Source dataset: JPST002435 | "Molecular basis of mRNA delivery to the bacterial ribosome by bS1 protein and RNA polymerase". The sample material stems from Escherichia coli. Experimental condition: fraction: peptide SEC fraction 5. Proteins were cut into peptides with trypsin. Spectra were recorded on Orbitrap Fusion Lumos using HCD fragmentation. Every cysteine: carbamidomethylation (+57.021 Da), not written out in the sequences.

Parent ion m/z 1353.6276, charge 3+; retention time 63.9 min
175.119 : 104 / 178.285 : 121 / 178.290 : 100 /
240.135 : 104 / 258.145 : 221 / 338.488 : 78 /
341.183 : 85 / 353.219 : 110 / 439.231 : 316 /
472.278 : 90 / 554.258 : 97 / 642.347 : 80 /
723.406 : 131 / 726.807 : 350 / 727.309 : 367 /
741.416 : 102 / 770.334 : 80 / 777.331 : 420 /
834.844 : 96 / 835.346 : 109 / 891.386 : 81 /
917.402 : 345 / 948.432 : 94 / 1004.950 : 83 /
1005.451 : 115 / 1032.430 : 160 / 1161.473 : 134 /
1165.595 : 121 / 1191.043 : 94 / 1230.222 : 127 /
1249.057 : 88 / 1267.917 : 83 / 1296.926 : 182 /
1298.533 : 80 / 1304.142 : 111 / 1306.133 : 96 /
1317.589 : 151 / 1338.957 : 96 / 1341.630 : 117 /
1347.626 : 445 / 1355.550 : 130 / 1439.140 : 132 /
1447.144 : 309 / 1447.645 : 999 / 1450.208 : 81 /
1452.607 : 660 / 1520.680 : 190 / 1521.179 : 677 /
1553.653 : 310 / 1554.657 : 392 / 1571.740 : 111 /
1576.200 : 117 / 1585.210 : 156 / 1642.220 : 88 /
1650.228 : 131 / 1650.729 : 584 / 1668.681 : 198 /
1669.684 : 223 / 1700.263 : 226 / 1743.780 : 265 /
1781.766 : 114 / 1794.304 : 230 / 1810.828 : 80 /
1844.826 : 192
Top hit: GISITTSVMQFPYHDCLVN[Deamidated]LLDTPGHEDFSEDTYR 0.60; alternatively none of these 0.40
Precursor neutral mass: 4057.861 Da
Fragment matches:
175.119 : 104 (y1) / 178.285 : 121 (unknown) / 178.290 : 100 (unknown) /
240.135 : 104 (b3-H2O) / 258.145 : 221 (b3) / 338.488 : 78 (unknown) /
341.183 : 85 (unknown) / 353.219 : 110 (b4-H2O) / 439.231 : 316 (y3) /
472.278 : 90 (b5) / 554.258 : 97 (y4) / 642.347 : 80 (b7-H2O) /
723.406 : 131 (unknown) / 726.807 : 350 (y12++) / 727.309 : 367 (y12++ 13C) /
741.416 : 102 (b8-H2O) / 770.334 : 80 (y6) / 777.331 : 420 (y13++) /
834.844 : 96 (y14++) / 835.346 : 109 (y14++ 13C) / 891.386 : 81 (y15++) /
917.402 : 345 (y7) / 948.432 : 94 (unknown) / 1004.950 : 83 (unknown) /
1005.451 : 115 (y17++) / 1032.430 : 160 (y8) / 1161.473 : 134 (y9) /
1165.595 : 121 (b11) / 1191.043 : 94 (unknown) / 1230.222 : 127 (unknown) /
1249.057 : 88 (y21++) / 1267.917 : 83 (y32+++) / 1296.926 : 182 (y33+++) /
1298.533 : 80 (y10) / 1304.142 : 111 (b23++) / 1306.133 : 96 (unknown) /
1317.589 : 151 (y22++) / 1338.957 : 96 (unknown) / 1341.630 : 117 (unknown) /
1347.626 : 445 (prec-H2O+++) / 1355.550 : 130 (y11) / 1439.140 : 132 (unknown) /
1447.144 : 309 (unknown) / 1447.645 : 999 (y24++) / 1450.208 : 81 (unknown) /
1452.607 : 660 (y12) / 1520.680 : 190 (unknown) / 1521.179 : 677 (y25++) /
1553.653 : 310 (y13) / 1554.657 : 392 (y13 13C) / 1571.740 : 111 (b28++) /
1576.200 : 117 (y26-H2O++) / 1585.210 : 156 (y26++) / 1642.220 : 88 (y27-NH3++) /
1650.228 : 131 (unknown) / 1650.729 : 584 (y27++) / 1668.681 : 198 (y14) /
1669.684 : 223 (y14 13C) / 1700.263 : 226 (y28++) / 1743.780 : 265 (y29++) /
1781.766 : 114 (y15) / 1794.304 : 230 (y30++) / 1810.828 : 80 (b32++) /
1844.826 : 192 (y31++)